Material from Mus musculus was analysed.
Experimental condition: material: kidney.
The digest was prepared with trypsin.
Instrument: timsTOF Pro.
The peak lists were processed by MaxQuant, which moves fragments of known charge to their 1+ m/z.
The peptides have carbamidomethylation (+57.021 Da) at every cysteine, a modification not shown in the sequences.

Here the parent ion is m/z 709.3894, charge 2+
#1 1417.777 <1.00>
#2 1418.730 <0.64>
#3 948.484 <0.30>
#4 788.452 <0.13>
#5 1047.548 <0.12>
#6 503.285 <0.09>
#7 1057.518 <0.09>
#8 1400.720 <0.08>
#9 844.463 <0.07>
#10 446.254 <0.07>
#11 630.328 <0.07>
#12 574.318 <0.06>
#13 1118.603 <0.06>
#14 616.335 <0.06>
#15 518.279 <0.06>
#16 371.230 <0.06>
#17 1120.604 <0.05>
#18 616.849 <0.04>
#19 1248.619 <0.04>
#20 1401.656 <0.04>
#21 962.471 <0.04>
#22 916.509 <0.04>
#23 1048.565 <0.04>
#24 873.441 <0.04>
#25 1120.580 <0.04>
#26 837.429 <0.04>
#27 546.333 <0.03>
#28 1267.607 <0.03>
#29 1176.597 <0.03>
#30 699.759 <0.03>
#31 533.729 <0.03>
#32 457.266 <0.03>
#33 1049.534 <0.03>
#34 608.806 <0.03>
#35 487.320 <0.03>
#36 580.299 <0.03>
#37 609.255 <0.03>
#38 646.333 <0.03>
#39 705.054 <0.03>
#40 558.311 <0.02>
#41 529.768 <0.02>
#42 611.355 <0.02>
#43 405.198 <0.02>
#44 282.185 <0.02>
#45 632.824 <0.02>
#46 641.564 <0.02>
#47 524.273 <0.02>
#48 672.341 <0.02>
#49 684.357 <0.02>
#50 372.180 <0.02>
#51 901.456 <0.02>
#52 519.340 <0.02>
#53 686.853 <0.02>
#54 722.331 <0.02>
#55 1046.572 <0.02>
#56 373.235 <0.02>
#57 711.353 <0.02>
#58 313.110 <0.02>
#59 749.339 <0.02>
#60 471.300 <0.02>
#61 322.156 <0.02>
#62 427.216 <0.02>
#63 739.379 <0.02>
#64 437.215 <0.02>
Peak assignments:
* 446.254 = y4
* 503.285 = y5 +G
* 574.318 = y6 +A
* 788.452 = y7 +K(hib)
* 948.484 = y8 +C
* 1047.548 = y9 +V
* 524.273 = y9^2+
* 1118.603 = y10 +A
* 616.335 = y11^2+ +L
* 371.230 = b4
* 630.328 = b6 +VC
* 844.463 = b7 +K(hib)
* 282.185 = b3-18
* 1417.777 = p
Proposed sequence: VSLAVCK(hib)AGAVEK (probable, 90%)
Elemental formula: C61H108N16O20S; Theoretical neutral mass: 1416.7647 Da; Precursor error: -0.3 ppm; Share of listed intensity explained: 50%; Bonds covered: 8 of 12